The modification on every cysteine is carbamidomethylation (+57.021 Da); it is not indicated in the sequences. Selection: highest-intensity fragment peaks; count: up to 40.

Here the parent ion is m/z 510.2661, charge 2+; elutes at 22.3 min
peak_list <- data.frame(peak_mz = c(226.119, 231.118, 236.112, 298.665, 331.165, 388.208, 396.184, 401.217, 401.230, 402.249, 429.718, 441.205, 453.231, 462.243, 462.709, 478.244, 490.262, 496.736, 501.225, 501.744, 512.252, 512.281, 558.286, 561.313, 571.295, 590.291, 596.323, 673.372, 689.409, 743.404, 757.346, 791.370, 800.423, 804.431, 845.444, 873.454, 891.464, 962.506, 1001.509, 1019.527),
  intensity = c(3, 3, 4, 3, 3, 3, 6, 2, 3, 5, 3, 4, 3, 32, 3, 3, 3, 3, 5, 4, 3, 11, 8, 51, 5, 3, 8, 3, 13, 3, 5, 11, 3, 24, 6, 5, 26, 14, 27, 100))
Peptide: GASDKVTWR 0.99
Modified residues: none | Calculated mass: 1018.5196 Da | Error: -1.9 ppm | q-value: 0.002 | Protein match: Vitamin B12 receptor (CCNA_01826, A0A0H3C7I0) | Residues: 197-205 | Peptide ends: one end was not made by the enzyme | Order not fixed by the main ion series: T7-R9
Labelled peaks: 441.205 b5-H2O, 462.243 y3, 501.744 precursor-NH3++, 558.286 b6, 561.313 y4, 689.409 y5, 804.431 y6, 873.454 y7-H2O, 891.464 y7, 962.506 y8, 1019.527 precursor

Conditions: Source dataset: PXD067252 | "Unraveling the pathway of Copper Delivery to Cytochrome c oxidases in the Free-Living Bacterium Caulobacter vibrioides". The biological source of the sample is Caulobacter vibrioides NA1000. Conditions of this sample: strain: NA1000; material: whole cells. For digestion, trypsin was used. The mass spectrometer was timsTOF Pro.